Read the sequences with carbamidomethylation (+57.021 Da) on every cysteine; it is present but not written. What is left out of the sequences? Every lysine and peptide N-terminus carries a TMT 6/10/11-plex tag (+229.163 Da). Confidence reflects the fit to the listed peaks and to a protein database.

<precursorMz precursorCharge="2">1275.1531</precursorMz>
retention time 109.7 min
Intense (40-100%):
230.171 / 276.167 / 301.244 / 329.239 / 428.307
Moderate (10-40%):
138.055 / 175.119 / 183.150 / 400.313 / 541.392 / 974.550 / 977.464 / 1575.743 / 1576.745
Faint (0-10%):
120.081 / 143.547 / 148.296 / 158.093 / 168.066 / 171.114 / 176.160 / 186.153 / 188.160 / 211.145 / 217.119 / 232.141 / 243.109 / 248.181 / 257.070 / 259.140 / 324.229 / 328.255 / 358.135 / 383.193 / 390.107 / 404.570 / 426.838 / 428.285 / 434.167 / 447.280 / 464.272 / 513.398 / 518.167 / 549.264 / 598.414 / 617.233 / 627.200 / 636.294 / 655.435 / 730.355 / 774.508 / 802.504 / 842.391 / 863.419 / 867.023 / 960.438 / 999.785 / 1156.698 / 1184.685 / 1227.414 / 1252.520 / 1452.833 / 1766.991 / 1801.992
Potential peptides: {"VVIGGFGDPLICDNQVSTGDTR": "99%"}
Mods: only the fixed ones
Molecular formula: C106[13C]4H178N29[15N]O37S
Theoretical neutral mass: 2548.2794 Da
Precursor mass error: +4.8 ppm
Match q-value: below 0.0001
Protein's organism: Mus musculus
Observed mass: 2548.292 Da
Stretches of unproven order: G7-D8, P9-L10, C12-D13, Q15-V16, T18-D20
Peak assignments: 120.081 = immonium F, 158.093 = y1-17, 171.114 = int(IG), 175.119 = y1, 183.150 = int(PL-28), 211.145 = int(PL), 230.171 = tag ion, 243.109 = int(NQ), 259.140 = y2-17, 276.167 = y2, 301.244 = a1, 324.229 = int(PLI), 329.239 = b1, 358.135 = int(DNQ), 383.193 = int(GDPL), 390.107 = int(CDN), 400.313 = a2, 428.307 = b2, 513.398 = a3, 518.167 = int(CDNQ), 541.392 = b3, 549.264 = y5, 598.414 = b4, 636.294 = y6, 655.435 = b5, 774.508 = a6, 802.504 = b6, 863.419 = y8, 960.438 = y9-17, 974.550 = b8, 977.464 = y9, 1156.698 = a10, 1184.685 = b10, 1252.520 = y11, 1575.743 = y14, 1576.745 = y14+i

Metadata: Derived from Mus musculus. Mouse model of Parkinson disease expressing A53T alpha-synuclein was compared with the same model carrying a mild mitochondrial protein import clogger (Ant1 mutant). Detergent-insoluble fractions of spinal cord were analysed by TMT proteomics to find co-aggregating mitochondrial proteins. The sample: material: spinal cord, Triton X-100 insoluble fraction; extract: 0.5% Triton X-100 insoluble fraction. Protein cleavage by trypsin. Spectra were acquired on Orbitrap Fusion Lumos.